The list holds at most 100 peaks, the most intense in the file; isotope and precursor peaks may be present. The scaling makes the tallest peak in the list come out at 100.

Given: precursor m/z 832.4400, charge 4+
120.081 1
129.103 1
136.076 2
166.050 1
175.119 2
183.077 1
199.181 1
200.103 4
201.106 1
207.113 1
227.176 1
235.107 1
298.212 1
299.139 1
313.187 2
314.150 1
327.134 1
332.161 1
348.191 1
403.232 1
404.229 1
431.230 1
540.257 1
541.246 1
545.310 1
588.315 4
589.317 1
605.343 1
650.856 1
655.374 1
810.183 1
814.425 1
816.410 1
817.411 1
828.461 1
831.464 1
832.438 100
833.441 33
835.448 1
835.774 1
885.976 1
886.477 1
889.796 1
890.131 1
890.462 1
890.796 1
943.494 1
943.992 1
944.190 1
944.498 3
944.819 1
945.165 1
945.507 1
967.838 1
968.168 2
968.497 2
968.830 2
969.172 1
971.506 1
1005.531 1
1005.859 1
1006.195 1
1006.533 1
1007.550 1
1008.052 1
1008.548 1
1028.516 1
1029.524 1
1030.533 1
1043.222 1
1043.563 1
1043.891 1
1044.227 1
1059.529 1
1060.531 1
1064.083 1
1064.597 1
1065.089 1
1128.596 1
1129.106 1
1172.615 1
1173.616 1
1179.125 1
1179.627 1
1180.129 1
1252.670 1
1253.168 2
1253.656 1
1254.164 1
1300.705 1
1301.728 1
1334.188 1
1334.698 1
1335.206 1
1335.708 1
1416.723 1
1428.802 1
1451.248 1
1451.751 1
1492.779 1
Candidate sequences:
- AQLLAYYFTELKDDQVKKIDKYLYAMR [confident, 99%]
Chemical formula: C155H240N36O43S | Mass error: -3.4 ppm | Explained intensity: 74% | From protein: Hexokinase-1 (HK1, P19367) | Position in protein: 4-30 | Order taken from the database: A1-Q2, A5-Y6, Q15-V16, Y22-L23, Y24-M26
What each peak is:
120.081,immonium F
136.076,immonium Y
175.119,y1
183.077,b2-NH3
199.181,internal LL-CO
200.103,b2
201.106,b2 13C
207.113,internal AY-CO
227.176,internal LL
235.107,internal AY
298.212,internal LLA
299.139,internal YY-CO
313.187,b3
327.134,internal YY
348.191,internal LAY
540.257,y4
650.856,y10++
816.410,y6
817.411,y6 13C
828.461,y13++
832.438,precursor++++
835.448,y20+++
885.976,y14++
886.477,y14++ 13C
889.796,y21+++
890.131,y21+++ 13C
890.462,y21+++ 13C2
890.796,y21+++ 13C3
943.494,y15++
943.992,y15++ 13C
944.498,y7
945.507,y7 13C
967.838,y23+++
968.168,y23+++ 13C
968.497,y23+++ 13C2
968.830,y23+++ 13C3
1005.531,y24+++
1005.859,y24+++ 13C
1006.195,y24+++ 13C2
1006.533,y24+++ 13C3
1007.550,y16++
1008.052,y16++ 13C
1008.548,y16++ 13C2
1043.222,y25+++
1043.563,y25+++ 13C
1043.891,y25+++ 13C2
1044.227,y25+++ 13C3
1059.529,y8
1060.531,y8 13C
1064.083,y17++
1128.596,y18++
1129.106,y18++ 13C
1172.615,y9
1173.616,y9 13C
1179.125,y19++
1179.627,y19++ 13C
1180.129,y19++ 13C2
1252.670,y20++
1253.168,y20++ 13C
1300.705,y10
1334.188,y21++
1334.698,y21++ 13C
1335.206,y21++ 13C2
1335.708,y21++ 13C3
1428.802,y11
1451.248,y23++
1451.751,y23++ 13C

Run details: The sample under study is from Homo sapiens. MS/MS fragmentation: HCD.